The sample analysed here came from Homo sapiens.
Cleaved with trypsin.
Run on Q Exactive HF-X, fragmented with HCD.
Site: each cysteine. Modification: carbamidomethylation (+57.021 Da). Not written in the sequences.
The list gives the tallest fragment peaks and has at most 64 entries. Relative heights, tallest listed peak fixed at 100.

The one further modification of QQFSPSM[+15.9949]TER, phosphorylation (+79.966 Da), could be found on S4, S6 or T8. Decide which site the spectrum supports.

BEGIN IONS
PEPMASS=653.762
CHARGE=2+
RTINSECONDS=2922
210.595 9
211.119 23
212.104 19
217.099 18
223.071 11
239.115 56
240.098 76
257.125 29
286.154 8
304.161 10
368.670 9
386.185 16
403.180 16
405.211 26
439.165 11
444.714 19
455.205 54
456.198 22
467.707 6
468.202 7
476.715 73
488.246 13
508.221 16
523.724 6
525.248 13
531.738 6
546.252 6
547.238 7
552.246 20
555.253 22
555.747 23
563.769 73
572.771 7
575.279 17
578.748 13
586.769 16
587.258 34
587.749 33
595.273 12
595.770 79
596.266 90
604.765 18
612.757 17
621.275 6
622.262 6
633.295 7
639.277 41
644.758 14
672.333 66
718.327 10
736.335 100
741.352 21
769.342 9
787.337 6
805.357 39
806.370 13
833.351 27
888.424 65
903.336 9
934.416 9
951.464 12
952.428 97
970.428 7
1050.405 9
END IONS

Modified at S4: QQFS[+79.9663]PSM[+15.9949]TER. Ion(s) y6(2+) at 368.670, y5 at 639.277 and y6 at 736.335: match for S4, no match for S6. With the modification on S4 there is a fit to y3 at 405.211, y5 at 639.277 and y6 at 736.335; with it on T8 there is not.

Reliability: 0.99
Labelled peaks: 736.335 is y6 | 952.428 is y8-H3PO4 | 240.098 is b2-NH3 | 476.715 is y8-H3PO4(2+) | 672.333 is y6-CH4SO | 239.115 is b2-H2O | 639.277 is y5 | 805.357 is y7-H3PO4 | 257.125 is b2 | 405.211 is y3 | 552.246 is y4 | 604.765 is precursor-H3PO4(2+) | 575.279 is y5-CH4SO | 386.185 is b3-H2O | 403.180 is y7-H3PO4(2+) | 644.758 is precursor-H2O(2+) | 488.246 is y4-CH4SO | 304.161 is y2 | 718.327 is y6-H2O | 1050.405 is y8 | 903.336 is y7 | 368.670 is y6(2+) | 286.154 is y2-H2O | 622.262 is y5-NH3 | 621.275 is y5-H2O